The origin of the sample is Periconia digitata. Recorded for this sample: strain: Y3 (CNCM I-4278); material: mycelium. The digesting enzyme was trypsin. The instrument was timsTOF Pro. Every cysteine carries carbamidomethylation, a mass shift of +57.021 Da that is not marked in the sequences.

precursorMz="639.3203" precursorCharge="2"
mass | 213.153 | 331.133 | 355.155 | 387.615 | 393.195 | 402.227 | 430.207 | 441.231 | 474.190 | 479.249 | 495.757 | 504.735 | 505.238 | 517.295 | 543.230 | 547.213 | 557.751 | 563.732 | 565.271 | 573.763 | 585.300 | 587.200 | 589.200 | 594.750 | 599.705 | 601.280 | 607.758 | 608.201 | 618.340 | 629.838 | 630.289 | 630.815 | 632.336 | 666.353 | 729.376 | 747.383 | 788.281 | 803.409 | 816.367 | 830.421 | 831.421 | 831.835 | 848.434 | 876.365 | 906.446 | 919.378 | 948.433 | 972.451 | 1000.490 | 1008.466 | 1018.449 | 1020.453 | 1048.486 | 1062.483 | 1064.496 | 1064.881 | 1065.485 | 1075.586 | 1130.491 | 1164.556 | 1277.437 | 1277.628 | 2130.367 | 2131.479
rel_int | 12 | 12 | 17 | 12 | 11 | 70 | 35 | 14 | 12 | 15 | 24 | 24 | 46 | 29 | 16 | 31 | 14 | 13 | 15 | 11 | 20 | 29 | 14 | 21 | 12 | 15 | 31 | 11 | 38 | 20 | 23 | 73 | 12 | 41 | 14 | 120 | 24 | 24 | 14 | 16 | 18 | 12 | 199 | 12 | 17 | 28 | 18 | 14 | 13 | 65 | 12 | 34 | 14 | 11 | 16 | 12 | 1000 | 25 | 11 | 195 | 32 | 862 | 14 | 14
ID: IVGCTETDAAIK 99%
Modifications: only the fixed ones
Elemental formula: C53H92N14O20S
Calculated mass: 1276.6333 Da
Precursor error: -5.7 ppm
Intensity explained: 74%
Protein's organism: Periconia digitata
Observed mass: 1276.626 Da
Peptide ends: one end was not made by the enzyme
Order not fixed by the main ion series: I11-K12
Explained peaks: 430.207 is b4; 504.735 is y9++; 517.295 is y5; 618.340 is y6; 630.815 is precursor-NH3++; 729.376 is y7-H2O; 747.383 is y7; 830.421 is y8-H2O; 831.421 is y8-NH3; 848.434 is y8; 876.365 is b8; 1008.466 is y9; 1018.449 is b10; 1065.485 is y10; 1164.556 is y11; 1277.628 is precursor